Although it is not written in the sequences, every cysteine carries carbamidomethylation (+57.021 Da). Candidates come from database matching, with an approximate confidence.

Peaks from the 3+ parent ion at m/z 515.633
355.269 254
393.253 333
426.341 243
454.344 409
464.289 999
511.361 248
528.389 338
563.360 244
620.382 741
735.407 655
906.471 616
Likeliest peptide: KILVGQGNDGVAFVK (99%)
Mods: none
Chemical formula: C70H117N19O20
Precursor neutral mass: 1543.877 Da
Order not shown by the fragments: K1-L3, G7-N8, F13-K15
Peak annotations: [(355.27, "b3"), (393.25, "y3"), (454.34, "b4"), (464.29, "y4"), (511.36, "b5"), (563.36, "y5"), (620.38, "y6"), (735.41, "y7"), (906.47, "y9")]

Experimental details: The sample was obtained from Arabidopsis thaliana. Experimental condition: strain: Col-0; time: 2.5 weeks growth; medium: soil, 16 hour photoperiod. For digestion, trypsin was used. The data come from Q Exactive.